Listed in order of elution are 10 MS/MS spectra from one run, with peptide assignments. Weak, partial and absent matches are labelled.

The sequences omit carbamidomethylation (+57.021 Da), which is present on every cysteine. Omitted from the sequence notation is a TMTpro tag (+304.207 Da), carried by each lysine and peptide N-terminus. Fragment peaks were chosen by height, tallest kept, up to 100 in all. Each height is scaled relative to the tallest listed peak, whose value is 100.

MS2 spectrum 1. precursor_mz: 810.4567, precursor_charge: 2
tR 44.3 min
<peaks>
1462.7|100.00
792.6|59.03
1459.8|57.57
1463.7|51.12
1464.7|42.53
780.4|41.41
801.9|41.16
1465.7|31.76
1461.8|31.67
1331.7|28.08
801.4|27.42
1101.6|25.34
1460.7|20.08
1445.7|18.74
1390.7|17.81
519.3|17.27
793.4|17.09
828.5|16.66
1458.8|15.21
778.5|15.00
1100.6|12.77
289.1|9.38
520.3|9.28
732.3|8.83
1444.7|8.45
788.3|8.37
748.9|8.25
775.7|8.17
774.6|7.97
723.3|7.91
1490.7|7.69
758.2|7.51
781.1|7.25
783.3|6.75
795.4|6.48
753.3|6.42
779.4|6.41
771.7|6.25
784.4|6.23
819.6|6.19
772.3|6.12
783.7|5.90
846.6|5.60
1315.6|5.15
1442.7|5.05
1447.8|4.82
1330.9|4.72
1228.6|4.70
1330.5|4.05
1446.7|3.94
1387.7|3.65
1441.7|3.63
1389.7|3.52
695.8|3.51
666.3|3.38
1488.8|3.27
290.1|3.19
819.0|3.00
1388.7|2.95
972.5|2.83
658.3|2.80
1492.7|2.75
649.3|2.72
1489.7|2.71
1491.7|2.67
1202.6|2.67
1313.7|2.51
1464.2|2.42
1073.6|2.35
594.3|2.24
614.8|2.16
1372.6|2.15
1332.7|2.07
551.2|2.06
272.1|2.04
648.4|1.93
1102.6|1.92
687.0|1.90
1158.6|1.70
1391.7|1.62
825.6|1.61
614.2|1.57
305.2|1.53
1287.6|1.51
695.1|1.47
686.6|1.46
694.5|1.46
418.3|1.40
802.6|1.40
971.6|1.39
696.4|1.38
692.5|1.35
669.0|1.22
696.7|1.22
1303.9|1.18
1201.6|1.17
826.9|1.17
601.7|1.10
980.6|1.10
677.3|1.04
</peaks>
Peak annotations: 272.1: y2-NH3, 289.1: y2, 519.3: y4, 795.4: y6, 801.9: parent-NH3 2+, 1100.6: b4, 1313.7: b6-NH3, 1330.9: b6, 1444.7: b7
Best candidate: SKFETENR picked at isotope +1, fairly high, 90%
Explained intensity: 11%
Cleavages seen: 4 of 7
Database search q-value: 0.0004
Protein match: DNA-directed RNA polymerase subunit beta' (rpoC, A0ABY3WDV2)
Neutral mass: 1618.899 Da (M+1 peak)

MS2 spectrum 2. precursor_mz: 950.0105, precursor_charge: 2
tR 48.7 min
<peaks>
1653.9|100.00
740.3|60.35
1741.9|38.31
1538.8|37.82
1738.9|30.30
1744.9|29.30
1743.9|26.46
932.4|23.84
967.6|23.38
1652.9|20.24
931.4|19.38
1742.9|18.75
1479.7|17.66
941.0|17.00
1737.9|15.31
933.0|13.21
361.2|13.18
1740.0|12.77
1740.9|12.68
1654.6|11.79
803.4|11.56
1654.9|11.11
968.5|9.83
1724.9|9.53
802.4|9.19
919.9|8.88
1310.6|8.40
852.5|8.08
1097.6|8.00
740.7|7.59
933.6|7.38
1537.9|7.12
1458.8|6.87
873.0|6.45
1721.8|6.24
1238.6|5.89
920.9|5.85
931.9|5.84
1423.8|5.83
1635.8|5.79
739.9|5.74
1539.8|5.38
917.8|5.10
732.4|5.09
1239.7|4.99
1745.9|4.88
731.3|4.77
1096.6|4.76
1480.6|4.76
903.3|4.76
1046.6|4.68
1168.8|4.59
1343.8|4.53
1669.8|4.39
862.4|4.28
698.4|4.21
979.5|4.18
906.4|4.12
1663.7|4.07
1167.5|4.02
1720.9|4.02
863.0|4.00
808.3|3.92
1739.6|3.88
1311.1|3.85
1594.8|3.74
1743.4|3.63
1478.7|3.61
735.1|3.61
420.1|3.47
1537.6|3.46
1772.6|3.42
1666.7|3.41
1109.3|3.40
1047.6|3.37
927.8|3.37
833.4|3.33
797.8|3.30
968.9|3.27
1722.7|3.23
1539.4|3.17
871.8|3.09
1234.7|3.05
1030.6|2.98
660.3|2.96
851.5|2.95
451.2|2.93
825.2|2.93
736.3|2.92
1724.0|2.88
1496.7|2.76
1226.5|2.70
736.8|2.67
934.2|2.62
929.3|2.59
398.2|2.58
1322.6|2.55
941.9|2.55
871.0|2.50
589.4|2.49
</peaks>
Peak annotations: 361.2: y3, 589.4: y5, 660.3: y6, 731.3: y7, 740.3: y11 2+, 802.4: y8, 852.5: b2, 931.4: y9, 967.6: b3, 968.5: b3 isotope, 1046.6: y10, 1047.6: y10 isotope, 1096.6: b4, 1478.7: y11, 1537.9: b9, 1635.8: b10-NH3, 1652.9: b10, 1724.0: b11
Best candidate: DKDEAAALDDAR picked at isotope +1, fairly high, 90%
Explained intensity: 22%
Cleavages seen: 10 of 11
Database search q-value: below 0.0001
Protein match: Lipoprotein (KY5_4663c, A0A291QDA6)
Neutral mass: 1898.006 Da (M+1 peak)

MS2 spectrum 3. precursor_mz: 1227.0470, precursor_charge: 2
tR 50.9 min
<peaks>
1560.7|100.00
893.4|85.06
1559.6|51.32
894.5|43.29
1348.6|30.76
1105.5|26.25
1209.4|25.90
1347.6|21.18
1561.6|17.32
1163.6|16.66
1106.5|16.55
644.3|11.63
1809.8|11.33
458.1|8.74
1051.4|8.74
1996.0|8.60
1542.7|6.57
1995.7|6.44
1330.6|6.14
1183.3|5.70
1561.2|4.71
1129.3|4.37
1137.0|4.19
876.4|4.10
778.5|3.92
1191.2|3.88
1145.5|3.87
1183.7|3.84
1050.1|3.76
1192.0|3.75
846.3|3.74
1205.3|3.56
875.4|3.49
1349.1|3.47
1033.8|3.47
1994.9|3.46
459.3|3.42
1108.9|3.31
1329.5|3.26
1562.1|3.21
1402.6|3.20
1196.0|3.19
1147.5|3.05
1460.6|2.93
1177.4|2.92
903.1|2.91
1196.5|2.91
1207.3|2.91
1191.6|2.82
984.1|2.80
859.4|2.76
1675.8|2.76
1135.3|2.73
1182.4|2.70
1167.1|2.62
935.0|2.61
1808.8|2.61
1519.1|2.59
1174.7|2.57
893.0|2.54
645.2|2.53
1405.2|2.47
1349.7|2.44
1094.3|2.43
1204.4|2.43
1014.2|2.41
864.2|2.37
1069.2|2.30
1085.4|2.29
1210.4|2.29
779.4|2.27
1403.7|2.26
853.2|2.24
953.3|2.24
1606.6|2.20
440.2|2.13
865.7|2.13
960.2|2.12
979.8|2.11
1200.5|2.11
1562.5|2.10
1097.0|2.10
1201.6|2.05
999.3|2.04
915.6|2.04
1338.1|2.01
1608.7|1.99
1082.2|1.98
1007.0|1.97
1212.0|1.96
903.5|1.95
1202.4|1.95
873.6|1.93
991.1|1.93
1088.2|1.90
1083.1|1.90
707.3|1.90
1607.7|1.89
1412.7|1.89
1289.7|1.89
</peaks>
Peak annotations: 440.2: y4-H2O, 458.1: y4, 459.3: y4 isotope, 644.3: y6, 645.2: y6 isotope, 778.5: b7, 779.4: b7 isotope, 846.3: y8, 875.4: b8-H2O, 893.4: b8, 894.5: b8 isotope, 1105.5: b10, 1106.5: b10 isotope, 1200.5: y12-H2O, 1329.5: y13-H2O, 1330.6: y13-NH3, 1347.6: y13, 1402.6: b13, 1403.7: b13 isotope, 1542.7: y15-NH3, 1559.6: y15, 1606.6: b15, 1607.7: b15 isotope, 1675.8: b16-H2O, 1808.8: b17, 1994.9: b19
Best candidate: GSGGGSADPDEPAGFSDADEPGR picked at isotope +1, fairly high, 90%
Explained intensity: 44%
Cleavages seen: 7 of 22
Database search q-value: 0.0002
Protein match: Uncharacterized protein (KY5_4113, A0A291QBP7)
Neutral mass: 2452.079 Da (M+1 peak)

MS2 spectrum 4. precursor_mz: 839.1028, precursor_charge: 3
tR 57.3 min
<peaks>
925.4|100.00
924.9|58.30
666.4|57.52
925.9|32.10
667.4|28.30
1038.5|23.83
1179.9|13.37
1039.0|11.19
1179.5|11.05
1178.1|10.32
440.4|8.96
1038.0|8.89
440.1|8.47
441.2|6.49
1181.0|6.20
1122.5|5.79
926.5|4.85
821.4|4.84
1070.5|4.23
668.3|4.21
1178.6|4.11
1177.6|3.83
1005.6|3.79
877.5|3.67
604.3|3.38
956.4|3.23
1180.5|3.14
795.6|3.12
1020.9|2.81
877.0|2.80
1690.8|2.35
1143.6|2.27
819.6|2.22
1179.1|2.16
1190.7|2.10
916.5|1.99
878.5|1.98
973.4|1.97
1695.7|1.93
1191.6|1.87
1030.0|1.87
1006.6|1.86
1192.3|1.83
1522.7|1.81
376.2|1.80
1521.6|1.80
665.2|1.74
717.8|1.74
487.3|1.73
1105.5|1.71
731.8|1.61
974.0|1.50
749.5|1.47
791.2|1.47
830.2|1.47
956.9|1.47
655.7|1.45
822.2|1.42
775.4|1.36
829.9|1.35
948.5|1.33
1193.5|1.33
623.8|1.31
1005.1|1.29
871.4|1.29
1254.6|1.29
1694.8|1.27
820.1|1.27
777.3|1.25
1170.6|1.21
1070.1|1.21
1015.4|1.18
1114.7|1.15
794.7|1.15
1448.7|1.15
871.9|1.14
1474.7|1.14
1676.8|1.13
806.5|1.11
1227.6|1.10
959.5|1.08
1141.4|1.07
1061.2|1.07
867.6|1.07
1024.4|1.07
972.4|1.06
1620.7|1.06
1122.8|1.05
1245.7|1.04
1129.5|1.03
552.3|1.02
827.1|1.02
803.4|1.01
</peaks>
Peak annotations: 440.4: y4, 604.3: b3, 666.4: y6, 667.4: y6 isotope, 819.6: y15 2+, 877.5: b6, 878.5: b6 isotope, 925.4: b15 2+, 956.4: y18 2+, 1005.6: b7, 1006.6: b7 isotope, 1020.9: y19 2+, 1038.0: b17 2+, 1070.5: y20 2+, 1122.5: b19 2+
Best candidate: AVESGEQPVASAFRDPEPAPR picked at isotope +1, high, 98%
Explained intensity: 44%
Cleavages seen: 8 of 20
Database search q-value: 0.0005
Protein match: RecD-like DNA helicase YrrC (KY5_1504, A0A291Q4J5)
Neutral mass: 2514.287 Da (M+1 peak)

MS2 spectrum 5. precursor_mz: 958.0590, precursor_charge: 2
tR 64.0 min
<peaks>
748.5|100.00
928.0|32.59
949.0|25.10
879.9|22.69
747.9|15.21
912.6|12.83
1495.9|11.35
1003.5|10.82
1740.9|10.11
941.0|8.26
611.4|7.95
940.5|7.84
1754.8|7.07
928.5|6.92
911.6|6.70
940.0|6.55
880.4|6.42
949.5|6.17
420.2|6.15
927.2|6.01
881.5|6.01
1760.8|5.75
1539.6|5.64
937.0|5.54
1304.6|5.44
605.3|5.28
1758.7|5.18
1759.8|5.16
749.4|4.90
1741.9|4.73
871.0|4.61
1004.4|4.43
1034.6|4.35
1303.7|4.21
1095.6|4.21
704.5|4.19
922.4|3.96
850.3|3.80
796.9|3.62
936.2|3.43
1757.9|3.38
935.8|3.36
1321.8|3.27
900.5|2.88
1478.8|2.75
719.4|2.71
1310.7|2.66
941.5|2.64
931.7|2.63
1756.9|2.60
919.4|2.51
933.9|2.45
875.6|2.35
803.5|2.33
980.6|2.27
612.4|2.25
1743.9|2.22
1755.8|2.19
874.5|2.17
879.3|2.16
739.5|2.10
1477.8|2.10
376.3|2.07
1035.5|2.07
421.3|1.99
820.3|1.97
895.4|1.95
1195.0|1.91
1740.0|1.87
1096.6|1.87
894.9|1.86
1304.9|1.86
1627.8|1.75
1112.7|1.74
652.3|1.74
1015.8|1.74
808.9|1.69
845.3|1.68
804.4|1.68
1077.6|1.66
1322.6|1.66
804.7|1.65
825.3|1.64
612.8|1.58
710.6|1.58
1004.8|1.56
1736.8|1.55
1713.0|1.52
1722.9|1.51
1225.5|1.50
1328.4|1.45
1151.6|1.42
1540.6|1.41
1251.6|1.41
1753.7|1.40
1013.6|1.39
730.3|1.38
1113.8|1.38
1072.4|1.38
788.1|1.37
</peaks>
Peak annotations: 420.2: b1, 421.3: b1 isotope, 605.3: b3, 611.4: y5, 612.4: y5 isotope, 704.5: b4, 719.4: y13 2+, 747.9: y14 2+, 803.5: b5, 874.5: b6, 911.6: y8, 1003.5: b7, 1004.4: b7 isotope, 1303.7: b10, 1477.8: y14-NH3, 1495.9: b12-H2O
Best candidate: DGQVVAESGRPLLLR picked at isotope +1, high, 99%
Explained intensity: 17%
Cleavages seen: 8 of 14
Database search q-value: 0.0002
Protein match: DUF427 domain-containing protein (KY5_5648c, A0A291QGM4)
Neutral mass: 1914.103 Da (M+1 peak)

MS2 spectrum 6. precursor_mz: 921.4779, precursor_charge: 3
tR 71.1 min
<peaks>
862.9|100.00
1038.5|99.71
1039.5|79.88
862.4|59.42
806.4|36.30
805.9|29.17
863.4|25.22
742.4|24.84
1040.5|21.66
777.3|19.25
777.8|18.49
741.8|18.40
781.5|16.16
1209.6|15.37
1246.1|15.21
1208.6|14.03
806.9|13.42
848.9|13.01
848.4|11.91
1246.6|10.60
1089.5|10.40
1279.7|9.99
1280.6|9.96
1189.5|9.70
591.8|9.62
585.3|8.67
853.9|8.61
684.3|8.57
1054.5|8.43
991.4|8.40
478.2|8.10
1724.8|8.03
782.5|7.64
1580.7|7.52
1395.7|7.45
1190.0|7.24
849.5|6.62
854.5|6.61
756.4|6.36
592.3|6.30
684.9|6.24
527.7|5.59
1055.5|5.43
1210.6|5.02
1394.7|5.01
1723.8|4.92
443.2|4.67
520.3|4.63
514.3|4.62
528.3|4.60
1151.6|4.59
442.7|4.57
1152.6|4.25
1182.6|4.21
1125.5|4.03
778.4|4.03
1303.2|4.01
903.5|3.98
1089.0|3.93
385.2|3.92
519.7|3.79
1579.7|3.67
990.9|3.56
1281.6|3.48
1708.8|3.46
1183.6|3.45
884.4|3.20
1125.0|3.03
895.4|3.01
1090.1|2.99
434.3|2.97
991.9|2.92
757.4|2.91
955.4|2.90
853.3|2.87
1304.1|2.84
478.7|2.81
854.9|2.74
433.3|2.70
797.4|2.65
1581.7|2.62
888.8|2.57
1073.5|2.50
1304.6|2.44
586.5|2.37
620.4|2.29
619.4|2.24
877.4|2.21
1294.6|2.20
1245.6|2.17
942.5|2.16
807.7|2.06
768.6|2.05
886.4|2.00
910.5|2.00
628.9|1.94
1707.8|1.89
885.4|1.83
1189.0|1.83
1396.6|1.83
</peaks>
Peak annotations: 385.2: y3, 433.3: b1, 478.2: b5 2+, 514.3: y4, 585.3: y5, 586.5: y5 isotope, 591.8: b7 2+, 619.4: b2, 684.3: y6, 741.8: b10 2+, 756.4: b3, 757.4: b3 isotope, 777.8: b11 2+, 781.5: y7, 782.5: y7 isotope, 805.9: b12 2+, 854.5: y16 2+, 862.9: b13 2+, 884.4: b4, 885.4: b4 isotope, 955.4: b5, 991.4: b15 2+, 1038.5: y9, 1054.5: b6, 1055.5: b6 isotope, 1089.5: b17 2+, 1151.6: y10, 1182.6: b7, 1183.6: b7 isotope, 1189.5: b19 2+, 1208.6: y11, 1246.1: b20 2+, 1279.7: y12, 1280.6: y12 isotope, 1394.7: y13, 1579.7: y15, 1707.8: y16, 1723.8: b13
Best candidate: QWHQAVQGQDAGLPCPVAELPR picked at isotope +1, fairly high, 85% or QWHQAVQGQ[Deamidated]DAGLPCPVAELPR, very low, 10%
The 1 Da shift has two readings: isotope or deamidation.
Explained intensity: 48%
Cleavages seen: 18 of 21
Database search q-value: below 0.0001
Protein match: NACHT domain-containing protein (KY5_5714c, A0A291QGJ9)
Neutral mass: 2761.412 Da (M+1 peak)

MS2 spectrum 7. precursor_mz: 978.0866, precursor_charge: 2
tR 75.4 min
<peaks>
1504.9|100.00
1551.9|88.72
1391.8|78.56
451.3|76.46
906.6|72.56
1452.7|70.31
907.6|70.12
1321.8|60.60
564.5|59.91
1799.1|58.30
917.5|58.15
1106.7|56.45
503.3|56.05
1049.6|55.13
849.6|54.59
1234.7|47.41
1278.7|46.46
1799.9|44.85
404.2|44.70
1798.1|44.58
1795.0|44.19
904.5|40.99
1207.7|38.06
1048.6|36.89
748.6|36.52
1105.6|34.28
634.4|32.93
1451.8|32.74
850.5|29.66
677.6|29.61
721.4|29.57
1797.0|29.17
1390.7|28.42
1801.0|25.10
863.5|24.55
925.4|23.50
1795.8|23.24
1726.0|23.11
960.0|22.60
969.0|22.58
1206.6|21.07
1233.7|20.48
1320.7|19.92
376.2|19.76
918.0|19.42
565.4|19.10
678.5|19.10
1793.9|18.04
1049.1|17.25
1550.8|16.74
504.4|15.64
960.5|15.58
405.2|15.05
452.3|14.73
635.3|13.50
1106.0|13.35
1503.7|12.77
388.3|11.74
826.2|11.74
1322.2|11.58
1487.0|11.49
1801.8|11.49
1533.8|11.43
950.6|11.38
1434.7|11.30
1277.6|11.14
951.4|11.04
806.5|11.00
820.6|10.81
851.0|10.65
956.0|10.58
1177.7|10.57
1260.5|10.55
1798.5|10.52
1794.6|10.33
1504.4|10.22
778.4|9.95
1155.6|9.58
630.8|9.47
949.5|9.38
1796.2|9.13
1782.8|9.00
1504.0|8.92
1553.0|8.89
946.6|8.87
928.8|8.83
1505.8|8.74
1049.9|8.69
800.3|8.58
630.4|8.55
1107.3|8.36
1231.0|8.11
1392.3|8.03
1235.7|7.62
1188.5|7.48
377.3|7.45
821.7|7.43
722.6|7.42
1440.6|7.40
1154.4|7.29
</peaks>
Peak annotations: 376.2: a1, 404.2: b1, 405.2: b1 isotope, 451.3: y1, 452.3: y1 isotope, 503.3: b2, 504.4: b2 isotope, 564.5: y2, 565.4: y2 isotope, 634.4: b3, 635.3: b3 isotope, 677.6: y3, 721.4: b4, 748.6: y4, 778.4: b5, 849.6: y5, 850.5: y5 isotope, 906.6: y6, 1048.6: b9 or y8, 1105.6: b10 or y9, 1188.5: b11-H2O, 1206.6: b11, 1233.7: y11, 1277.6: b12, 1320.7: y12, 1390.7: b13, 1451.8: y13, 1503.7: b14, 1533.8: y14-NH3, 1550.8: y14
Best candidate: VVMSGAGAAGTAILK picked at isotope +1, high, 99%
Explained intensity: 35%
Cleavages seen: 11 of 14
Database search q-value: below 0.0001
Neutral mass: 1954.159 Da (M+1 peak)

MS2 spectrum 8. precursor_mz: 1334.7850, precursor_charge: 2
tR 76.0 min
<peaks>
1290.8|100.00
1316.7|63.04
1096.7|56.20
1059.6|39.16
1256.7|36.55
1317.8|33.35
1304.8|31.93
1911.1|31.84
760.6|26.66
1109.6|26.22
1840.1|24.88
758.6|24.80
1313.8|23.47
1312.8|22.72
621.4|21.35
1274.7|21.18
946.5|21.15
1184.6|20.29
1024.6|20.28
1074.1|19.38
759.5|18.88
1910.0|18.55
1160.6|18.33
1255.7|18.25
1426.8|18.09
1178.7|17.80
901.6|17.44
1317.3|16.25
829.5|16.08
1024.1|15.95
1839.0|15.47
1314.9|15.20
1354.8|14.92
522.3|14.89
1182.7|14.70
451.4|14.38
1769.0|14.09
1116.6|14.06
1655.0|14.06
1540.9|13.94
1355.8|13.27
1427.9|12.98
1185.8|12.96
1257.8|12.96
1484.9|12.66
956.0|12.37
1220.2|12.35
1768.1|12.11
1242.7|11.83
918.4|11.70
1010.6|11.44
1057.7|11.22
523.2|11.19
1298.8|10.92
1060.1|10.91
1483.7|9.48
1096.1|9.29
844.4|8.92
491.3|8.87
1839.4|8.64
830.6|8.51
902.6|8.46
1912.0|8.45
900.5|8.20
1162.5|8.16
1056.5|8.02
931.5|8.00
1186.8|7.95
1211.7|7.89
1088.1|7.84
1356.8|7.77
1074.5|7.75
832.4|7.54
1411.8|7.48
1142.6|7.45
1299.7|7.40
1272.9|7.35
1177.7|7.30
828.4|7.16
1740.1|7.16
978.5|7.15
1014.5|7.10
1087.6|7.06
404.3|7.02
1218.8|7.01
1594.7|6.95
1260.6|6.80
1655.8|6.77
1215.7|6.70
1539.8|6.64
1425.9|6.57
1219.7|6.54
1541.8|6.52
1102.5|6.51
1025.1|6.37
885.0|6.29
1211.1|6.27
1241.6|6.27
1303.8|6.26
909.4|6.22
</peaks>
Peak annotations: 451.4: y1, 522.3: y2, 621.4: y3, 758.6: y4, 829.5: y5, 830.6: y5 isotope, 900.5: y6, 909.4: b3, 1024.1: b14 2+, 1056.5: b4, 1096.1: y15 2+, 1184.6: b5, 1185.8: b5 isotope, 1242.7: y9, 1255.7: b6, 1313.8: y10, 1314.9: y10 isotope, 1354.8: b7, 1355.8: b7 isotope, 1425.9: b8, 1483.7: y12, 1540.9: b9, 1541.8: b9 isotope, 1655.0: b10, 1655.8: b10 isotope, 1740.1: a11, 1768.1: b11, 1769.0: b11 isotope, 1839.0: b12, 1910.0: b13
Best candidate: GDKFQAVAN[Deamidated]NLAAHVAK picked at isotope +1, low, 40% or GDKFQAVANN[Deamidated]LAAHVAK picked at isotope +1, very low, 35% or GDKFQ[Deamidated]AVANNLAAHVAK picked at isotope +1, very low, 10% or another sequence or form, very low, 15%
Protein match: Elongation factor Ts (tsf, A0A291QGI1)
Neutral mass: 2667.555 Da (M+1 peak)

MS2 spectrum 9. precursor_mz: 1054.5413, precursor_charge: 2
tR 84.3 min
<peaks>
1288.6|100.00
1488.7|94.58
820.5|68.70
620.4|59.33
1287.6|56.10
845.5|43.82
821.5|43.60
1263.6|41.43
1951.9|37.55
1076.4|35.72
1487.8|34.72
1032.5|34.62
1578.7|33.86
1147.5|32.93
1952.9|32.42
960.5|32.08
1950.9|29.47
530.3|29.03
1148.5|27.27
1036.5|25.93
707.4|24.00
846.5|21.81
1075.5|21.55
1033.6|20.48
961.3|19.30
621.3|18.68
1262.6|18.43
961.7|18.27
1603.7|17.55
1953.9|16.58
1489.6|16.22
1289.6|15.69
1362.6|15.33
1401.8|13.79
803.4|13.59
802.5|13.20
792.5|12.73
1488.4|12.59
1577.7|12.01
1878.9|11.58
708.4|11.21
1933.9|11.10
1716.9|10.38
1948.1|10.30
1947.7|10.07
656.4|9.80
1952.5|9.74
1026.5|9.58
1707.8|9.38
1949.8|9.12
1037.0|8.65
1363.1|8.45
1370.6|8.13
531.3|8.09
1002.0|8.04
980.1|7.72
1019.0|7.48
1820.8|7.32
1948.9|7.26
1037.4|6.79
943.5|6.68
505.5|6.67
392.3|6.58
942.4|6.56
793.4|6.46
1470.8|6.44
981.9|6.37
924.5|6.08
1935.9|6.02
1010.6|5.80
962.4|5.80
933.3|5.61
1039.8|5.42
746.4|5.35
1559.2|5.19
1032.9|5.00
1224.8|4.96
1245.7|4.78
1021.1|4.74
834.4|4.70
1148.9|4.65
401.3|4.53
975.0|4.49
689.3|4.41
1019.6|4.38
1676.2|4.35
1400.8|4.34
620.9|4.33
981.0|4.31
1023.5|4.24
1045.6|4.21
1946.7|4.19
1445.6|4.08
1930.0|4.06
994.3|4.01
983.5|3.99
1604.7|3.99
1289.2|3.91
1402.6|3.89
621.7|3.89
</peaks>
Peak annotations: 392.3: b1, 401.3: y3, 530.3: y4, 531.3: y4 isotope, 620.4: b3, 689.3: b4-H2O, 707.4: b4, 708.4: b4 isotope, 746.4: y6, 792.5: a5, 802.5: b5-H2O, 803.4: b5-NH3, 820.5: b5, 821.5: b5 isotope, 845.5: y7, 846.5: y7 isotope, 942.4: y8-H2O, 943.5: y8-NH3, 960.5: y8, 1032.5: b7, 1075.5: y9, 1147.5: b8, 1148.5: b8 isotope, 1262.6: b9, 1287.6: y11, 1400.8: y12, 1487.8: y13, 1577.7: b12
Best candidate: SLDSLPDDDVTDELLR picked at isotope +1, high, 99%
Explained intensity: 41%
Cleavages seen: 10 of 15
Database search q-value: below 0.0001
Protein match: Putative CONSERVED INTEGRAL MEMBRANE PROTEIN (KY5_5300c, A0A291QFI4)
Neutral mass: 2107.068 Da (M+1 peak)

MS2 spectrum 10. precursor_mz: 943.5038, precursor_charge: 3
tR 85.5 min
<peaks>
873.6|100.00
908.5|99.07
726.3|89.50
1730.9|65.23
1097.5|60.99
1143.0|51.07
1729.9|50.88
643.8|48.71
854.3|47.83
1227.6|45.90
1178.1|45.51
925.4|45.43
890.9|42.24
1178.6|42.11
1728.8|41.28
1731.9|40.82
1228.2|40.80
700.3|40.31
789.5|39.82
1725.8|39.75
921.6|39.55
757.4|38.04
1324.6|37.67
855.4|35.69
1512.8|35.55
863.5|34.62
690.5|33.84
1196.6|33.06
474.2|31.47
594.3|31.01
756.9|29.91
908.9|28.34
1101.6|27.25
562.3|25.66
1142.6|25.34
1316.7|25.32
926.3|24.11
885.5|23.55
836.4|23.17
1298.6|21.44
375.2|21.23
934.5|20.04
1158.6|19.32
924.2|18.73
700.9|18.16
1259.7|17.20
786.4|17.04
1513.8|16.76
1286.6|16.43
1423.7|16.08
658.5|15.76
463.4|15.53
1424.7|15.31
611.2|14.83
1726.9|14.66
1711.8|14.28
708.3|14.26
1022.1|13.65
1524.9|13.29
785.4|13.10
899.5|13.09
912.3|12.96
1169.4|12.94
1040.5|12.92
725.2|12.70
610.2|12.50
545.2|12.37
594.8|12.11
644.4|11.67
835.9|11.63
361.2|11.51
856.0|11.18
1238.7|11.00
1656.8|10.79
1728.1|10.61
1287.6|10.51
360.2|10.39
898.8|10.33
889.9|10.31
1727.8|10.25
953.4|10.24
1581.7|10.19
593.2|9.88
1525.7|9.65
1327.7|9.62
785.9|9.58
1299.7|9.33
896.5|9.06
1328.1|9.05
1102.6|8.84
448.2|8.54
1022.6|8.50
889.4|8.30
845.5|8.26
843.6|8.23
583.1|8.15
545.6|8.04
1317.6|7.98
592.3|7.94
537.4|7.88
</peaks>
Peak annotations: 375.2: y3, 474.2: y4, 545.2: y5, 592.3: a3, 658.5: y6, 757.4: b12 2+, 785.4: b13 2+, 786.4: y7, 836.4: b14 2+, 845.5: b6-H2O, 863.5: b6, 885.5: y8, 908.5: b16 2+, 1022.1: b18 2+, 1101.6: y10, 1102.6: y10 isotope, 1143.0: b20 2+, 1158.6: y11, 1178.1: b21 2+, 1227.6: b22 2+, 1259.7: y12, 1286.6: b10, 1287.6: b10 isotope, 1316.7: y13, 1317.6: y13 isotope, 1327.7: b24 2+, 1512.8: b12, 1513.8: b12 isotope
Best candidate: EADGGEPQVVLIGTGSEVQLAVEAR, fairly high, 90%
Explained intensity: 29%
Cleavages seen: 14 of 24
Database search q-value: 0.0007
Protein match: Transketolase (KY5_1859, A0A291Q5W8)
Neutral mass: 2827.490 Da

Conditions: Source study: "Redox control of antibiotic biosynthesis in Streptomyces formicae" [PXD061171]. Material from Streptomyces formicae was analysed. Conditions of this sample: material: whole-cell biomass; medium: SFM agar; time: 5 days growth. enzyme=trypsin. Mass spectrometer Orbitrap Eclipse, fragmentation CID. Expect fragment mass errors of up to 0.5 m/z.